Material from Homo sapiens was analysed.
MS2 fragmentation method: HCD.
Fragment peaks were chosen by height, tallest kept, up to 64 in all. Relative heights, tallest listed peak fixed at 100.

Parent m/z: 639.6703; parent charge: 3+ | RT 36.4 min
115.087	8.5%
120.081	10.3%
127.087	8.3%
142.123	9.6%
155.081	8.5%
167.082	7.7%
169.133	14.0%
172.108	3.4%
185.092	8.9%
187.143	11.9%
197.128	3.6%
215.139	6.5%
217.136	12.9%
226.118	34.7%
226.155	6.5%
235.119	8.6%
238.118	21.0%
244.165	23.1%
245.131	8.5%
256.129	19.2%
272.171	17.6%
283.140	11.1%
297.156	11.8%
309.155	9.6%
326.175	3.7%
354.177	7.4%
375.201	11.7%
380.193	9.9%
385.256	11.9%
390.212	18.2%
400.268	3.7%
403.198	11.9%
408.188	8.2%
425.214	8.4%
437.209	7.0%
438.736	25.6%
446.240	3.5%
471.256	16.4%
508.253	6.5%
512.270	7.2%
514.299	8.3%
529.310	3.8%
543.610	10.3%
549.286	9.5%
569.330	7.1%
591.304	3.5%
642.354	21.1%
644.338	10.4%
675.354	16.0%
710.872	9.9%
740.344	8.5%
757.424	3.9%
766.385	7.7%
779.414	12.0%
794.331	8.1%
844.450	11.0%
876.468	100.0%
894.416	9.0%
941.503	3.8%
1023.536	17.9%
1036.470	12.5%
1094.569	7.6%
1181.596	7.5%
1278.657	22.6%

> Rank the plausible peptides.
ITGPQAAPSAFPHQELPR [very strong]

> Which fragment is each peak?
272.171 y2 +PR | 385.256 y3 +L | 514.299 y4 +E | 642.354 y5 +Q | 779.414 y6 +H | 390.212 y6^2 | 876.468 y7 +P | 438.736 y7^2 | 1023.536 y8 +F | 512.270 y8^2 | 1094.569 y9 +A | 1181.596 y10 +S | 591.304 y10^2 | 1278.657 y11 +P | 675.354 y12^2 +A | 710.872 y13^2 +A | 549.286 y15^3 +PQ | 215.139 b2 +IT | 766.385 y14-17^2 | 197.128 b2-18 | 187.143 a2 | 244.165 a3 | 127.087 internal GP-28 | 155.081 internal GP | 167.082 internal PS-18 | 185.092 internal PS | 226.118 internal PQ | 235.119 internal PH | 238.118 internal TGP-18 | 256.129 internal TGP | 283.140 internal GPQ | 297.156 internal PQA | 354.177 internal GPQA | 403.198 internal PSAF | 508.253 internal HQEL | 120.081 imm F